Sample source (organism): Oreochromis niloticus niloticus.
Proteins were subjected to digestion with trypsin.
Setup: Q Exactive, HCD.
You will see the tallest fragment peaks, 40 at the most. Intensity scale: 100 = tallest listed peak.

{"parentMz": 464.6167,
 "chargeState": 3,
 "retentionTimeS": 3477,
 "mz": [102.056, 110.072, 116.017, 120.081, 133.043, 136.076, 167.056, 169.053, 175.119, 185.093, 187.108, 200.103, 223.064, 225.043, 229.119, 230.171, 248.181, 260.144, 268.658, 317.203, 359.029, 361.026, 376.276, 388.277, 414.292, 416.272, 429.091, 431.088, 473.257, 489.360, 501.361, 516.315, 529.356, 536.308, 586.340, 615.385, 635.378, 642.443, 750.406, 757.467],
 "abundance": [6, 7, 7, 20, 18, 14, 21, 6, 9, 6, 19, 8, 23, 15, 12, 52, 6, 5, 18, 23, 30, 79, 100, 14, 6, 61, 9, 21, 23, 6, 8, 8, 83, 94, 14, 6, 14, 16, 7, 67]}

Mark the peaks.
376.28 [y1+ +K[+229.1629]] | 536.31 [y2+ +C[+57.0215]] | 268.66 [y2++] | 635.38 [y3+ +V] | 750.41 [y4+ +D] | 317.20 [b1+ +[+229.1629]-S] | 416.27 [b2+ +V] | 529.36 [b3+ +L] | 642.44 [b4+ +L] | 757.47 [b5+ +D] | 260.14 [y2-NH3++] | 388.28 [a2+] | 501.36 [a3+] | 229.12 [int. LD] | 133.04 [immonium C(cam)] | 230.17 [whole tag]

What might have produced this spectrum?
[+229.1629]-SVLLDVC[+57.0215]K[+229.1629]
Estimated probability: 0.99

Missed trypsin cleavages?
Missed cleavages: none.